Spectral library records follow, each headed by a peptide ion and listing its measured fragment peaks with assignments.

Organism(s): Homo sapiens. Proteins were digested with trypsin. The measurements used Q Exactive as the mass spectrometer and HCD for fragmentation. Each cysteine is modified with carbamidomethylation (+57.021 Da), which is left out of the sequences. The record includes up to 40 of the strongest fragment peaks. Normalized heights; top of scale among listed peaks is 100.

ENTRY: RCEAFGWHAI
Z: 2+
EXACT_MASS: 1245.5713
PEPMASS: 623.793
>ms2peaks
110.072 <100> Imm-H
907.387 <72> b7
86.097 <48> Imm-L/I
522.727 <36> b8²⁺
508.729 <36>
879.392 <30> a7
120.081 <23> Imm-F
721.307 <22> b6
129.102 <18>
136.076 <16>
159.092 <16> Imm-W
558.244 <14> b9²⁺
340.197 <14> y3
229.118 <13>
209.103 <13> HA internal
215.139 <12>
201.123 <11>
244.165 <9>
567.251 <8>
358.161 <8>
147.113 <8>
222.103 <7>
1002.526 <7>
330.165 <7>
500.216 <7>
102.055 <7> Imm-E
486.219 <6>
173.128 <6>
130.065 <6>
251.103 <6>
267.111 <6>
664.285 <6> b5
228.134 <6>
185.165 <5>
778.330 <5>
132.102 <5> y1
118.086 <5>
738.327 <5>
175.119 <5>
87.045 <4>
//
How sure: 0.98

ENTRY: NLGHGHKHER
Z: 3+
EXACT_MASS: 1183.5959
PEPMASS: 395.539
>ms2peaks
200.139 <100> a2
461.722 <89>
479.241 <88> b5
88.040 <68>
540.775 <61>
441.219 <57> y3
110.072 <50> Imm-H
86.097 <49> Imm-L/I
763.394 <48> y6
195.087 <42> GH internal
175.119 <40> y1
450.729 <38> y7²⁺
183.112 <31>
484.234 <30>
360.852 <29>
87.056 <26> a1
155.117 <22>
304.159 <22> y2
569.315 <22> y4
382.198 <21> y6²⁺
706.375 <18> y5
167.092 <17> GH-CO internal
535.781 <16> y9²⁺
370.182 <15>
384.188 <14>
221.114 <13> y3²⁺
129.102 <13>
252.108 <12> GHG internal
228.134 <12> b2
84.081 <11> Imm-K-NH3
300.823 <11> y7³⁺
378.185 <10>
178.061 <10>
532.266 <10>
141.102 <9>
357.522 <9> y9³⁺
364.682 <8>
231.125 <8>
579.296 <7>
320.162 <7>
//
How sure: 0.99

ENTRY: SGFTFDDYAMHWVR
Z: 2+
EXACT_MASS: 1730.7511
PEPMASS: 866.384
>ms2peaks
120.081 <100> Imm-F
1192.521 <59> y9
1339.588 <42> y10
962.467 <39> y7
1077.493 <33> y8
597.329 <32> y4
799.403 <31> y6
728.361 <27> y5
460.266 <26> y3
175.119 <25> y1
292.129 <23> b3
1440.635 <23> y11
1230.651 <23>
375.166 <21> b4-H2O
221.128 <21> FT-CO internal
243.134 <21>
393.176 <18> b4
249.123 <17> FT internal
274.187 <16> y2
136.076 <14> Imm-Y
129.102 <12>
720.821 <12> y11²⁺
231.113 <11> FT-H2O internal
247.108 <10>
857.444 <8>
1229.658 <8>
215.139 <8>
258.108 <7>
670.298 <7> y10²⁺
201.123 <7>
987.534 <7>
338.209 <7>
1343.746 <6>
475.221 <6>
522.233 <6> b5-H2O
389.147 <6>
364.149 <6> TFD internal
173.129 <5>
356.219 <5>
494.238 <5>
//
How sure: 0.99

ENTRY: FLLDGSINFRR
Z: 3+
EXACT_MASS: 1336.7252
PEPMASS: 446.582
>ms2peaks
120.081 <100> Imm-F
425.237 <93> y7²⁺
539.293 <81> y9²⁺
233.165 <58> a2
482.751 <30> y8²⁺
595.835 <19> y10²⁺
175.119 <15> y1
261.159 <13> b2
245.186 <11>
203.085 <11>
575.304 <10> y4-NH3
360.028 <10>
947.469 <8> y8-NH3
832.442 <7> y7-NH3
201.123 <6> SI internal
316.169 <6>
361.026 <5>
199.180 <5>
112.087 <5> Imm-R-NH3
297.200 <4>
530.288 <4> y9-H2O²⁺
688.389 <4> y5-NH3
229.118 <4> LD internal
499.780 <4>
693.367 <4>
217.136 <4>
359.027 <3>
921.477 <3>
416.232 <3> y7-H2O²⁺
474.242 <3> y8-NH3²⁺
416.728 <3> y7-NH3²⁺
245.132 <3>
136.076 <3>
461.264 <3> y3-NH3
175.090 <3>
592.331 <3> y4
183.113 <3> SI-H2O internal
355.160 <3>
903.465 <2>
675.354 <2>
//
How sure: 0.99